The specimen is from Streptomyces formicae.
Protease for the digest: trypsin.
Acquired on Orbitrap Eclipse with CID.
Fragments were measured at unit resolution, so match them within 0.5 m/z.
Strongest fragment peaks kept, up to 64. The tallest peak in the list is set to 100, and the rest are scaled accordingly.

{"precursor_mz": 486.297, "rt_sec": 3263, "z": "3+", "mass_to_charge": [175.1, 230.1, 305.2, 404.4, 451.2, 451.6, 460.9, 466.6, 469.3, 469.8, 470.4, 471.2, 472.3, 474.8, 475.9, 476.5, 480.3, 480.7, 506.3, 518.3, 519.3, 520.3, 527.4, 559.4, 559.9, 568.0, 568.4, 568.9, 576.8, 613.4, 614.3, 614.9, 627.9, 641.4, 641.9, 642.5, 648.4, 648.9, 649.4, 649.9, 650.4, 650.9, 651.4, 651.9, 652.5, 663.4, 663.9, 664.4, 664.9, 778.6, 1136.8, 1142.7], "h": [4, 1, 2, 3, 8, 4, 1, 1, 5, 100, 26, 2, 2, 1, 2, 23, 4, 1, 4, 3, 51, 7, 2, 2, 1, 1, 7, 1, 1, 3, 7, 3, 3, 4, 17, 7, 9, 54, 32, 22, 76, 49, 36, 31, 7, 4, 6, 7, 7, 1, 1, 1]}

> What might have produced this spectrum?
[+304.2071]-VDK[+304.2071]PSFR
Assignment confidence: 99%

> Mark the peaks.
{"y1": 175.1, "b1": 404.4, "y5 2+": 469.8, "b3 2+": 476.5, "precursor-H2O 3+": 480.3, "y4": 506.3, "y6-H2O 2+": 518.3, "b2": 519.3, "b2 isotope": 520.3, "y6 2+": 527.4, "b5 2+": 568.4, "b6 2+": 641.9}

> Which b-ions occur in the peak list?
b1, b2, b3, b5 and b6.

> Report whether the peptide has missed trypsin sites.
Zero missed sites.